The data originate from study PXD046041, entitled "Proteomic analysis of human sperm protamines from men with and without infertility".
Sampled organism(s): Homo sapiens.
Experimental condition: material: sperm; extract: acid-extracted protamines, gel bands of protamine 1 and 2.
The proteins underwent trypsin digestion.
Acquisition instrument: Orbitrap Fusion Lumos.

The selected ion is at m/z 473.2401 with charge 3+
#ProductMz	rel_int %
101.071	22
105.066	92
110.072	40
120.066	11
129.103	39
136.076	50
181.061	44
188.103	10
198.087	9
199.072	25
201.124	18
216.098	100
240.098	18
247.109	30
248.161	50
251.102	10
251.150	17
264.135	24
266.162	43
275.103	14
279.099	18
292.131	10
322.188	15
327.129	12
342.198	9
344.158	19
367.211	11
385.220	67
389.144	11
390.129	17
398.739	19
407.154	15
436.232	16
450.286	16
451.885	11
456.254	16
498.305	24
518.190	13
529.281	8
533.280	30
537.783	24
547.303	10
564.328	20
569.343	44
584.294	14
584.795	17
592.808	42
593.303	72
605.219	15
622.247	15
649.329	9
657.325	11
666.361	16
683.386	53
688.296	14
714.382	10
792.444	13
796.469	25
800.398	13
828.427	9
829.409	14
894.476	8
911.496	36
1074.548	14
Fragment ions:
  101.071 imm(Q)
  110.072 imm(H)
  120.066 y1
  136.076 imm(Y)
  188.103 a2
  198.087 b2-H2O
  199.072 b2-NH3
  216.098 b2
  248.161 y2
  251.102 internal-YD-CO
  251.150 internal-LH
  264.135 internal-QY-CO
  266.162 internal-HK
  279.099 internal-YD
  292.131 internal-QY
  322.188 internal-ALH
  327.129 b3-NH3
  342.198 y6 2+
  344.158 b3
  367.211 y3-H2O
  385.220 y3
  398.739 y7 2+
  407.154 internal-QYD
  436.232 internal-NALH
  450.286 internal-ALHK
  456.254 y8 2+
  498.305 y4
  537.783 y9 2+
  569.343 y5
  592.808 y10-H2O 2+
  593.303 y10-NH3 2+
  605.219 b5-NH3
  622.247 b5
  657.325 y11-NH3 2+
  666.361 y6-NH3
  683.386 y6
  796.469 y7
  894.476 y8-NH3
  911.496 y8
Ranked matches:
* SQQYDLNALHKT, probability 0.99
Elemental formula: C61H96N18O21; Calculated mass: 1416.6997 Da; Precursor mass error: -0.9 ppm; Explained intensity: 67%; Cleavages seen: 10 of 11; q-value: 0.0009; Precursor neutral mass: 1416.698 Da; Termini: one end was not made by the enzyme